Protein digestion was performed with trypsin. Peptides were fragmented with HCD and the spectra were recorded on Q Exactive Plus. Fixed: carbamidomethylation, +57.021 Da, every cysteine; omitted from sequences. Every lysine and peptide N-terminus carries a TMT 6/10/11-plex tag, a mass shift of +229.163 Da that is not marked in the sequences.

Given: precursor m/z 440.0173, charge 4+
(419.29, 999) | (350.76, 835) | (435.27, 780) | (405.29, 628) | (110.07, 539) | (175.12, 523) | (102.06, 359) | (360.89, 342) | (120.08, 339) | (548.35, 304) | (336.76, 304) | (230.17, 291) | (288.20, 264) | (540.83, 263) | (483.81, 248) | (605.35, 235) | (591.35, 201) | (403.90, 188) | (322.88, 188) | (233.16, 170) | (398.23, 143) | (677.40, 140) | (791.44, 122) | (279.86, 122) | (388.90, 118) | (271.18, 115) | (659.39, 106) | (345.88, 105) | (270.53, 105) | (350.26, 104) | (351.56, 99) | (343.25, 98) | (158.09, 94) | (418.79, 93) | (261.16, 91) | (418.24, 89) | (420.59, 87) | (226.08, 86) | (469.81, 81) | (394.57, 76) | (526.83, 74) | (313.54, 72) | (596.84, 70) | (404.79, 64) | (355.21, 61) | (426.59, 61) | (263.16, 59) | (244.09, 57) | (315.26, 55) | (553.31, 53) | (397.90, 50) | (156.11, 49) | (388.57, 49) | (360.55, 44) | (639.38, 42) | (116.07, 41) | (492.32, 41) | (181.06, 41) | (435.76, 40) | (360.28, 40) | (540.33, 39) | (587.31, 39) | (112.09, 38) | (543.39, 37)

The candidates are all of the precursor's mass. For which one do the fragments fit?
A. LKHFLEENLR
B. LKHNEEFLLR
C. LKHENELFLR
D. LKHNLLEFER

Candidate C, LKHENELFLR.

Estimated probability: 0.99
Peak assignments: 419.29 b3^2+; 350.76 b2^2+; 435.27 y3; 110.07 Imm-H; 175.12 y1; 102.06 Imm-E; 360.89 b5^3+; 120.08 Imm-F; 548.35 y4; 230.17 cleaved tag; 288.20 y2; 540.83 b5^2+; 483.81 b4^2+; 605.35 b6^2+; 403.90 b6^3+; 322.88 b4^3+; 233.16 int. LF-CO; 677.40 y5; 791.44 y6; 279.86 b3^3+; 271.18 y2-NH3; 659.39 y5-H2O; 343.25 b1; 158.09 y1-NH3; 261.16 int. LF; 418.24 y3-NH3; 226.08 int. EN-H2O; 596.84 b6-NH3^2+; 244.09 int. EN; 315.26 a1; 435.76 p-NH3^4+; 112.09 Imm-R-NH3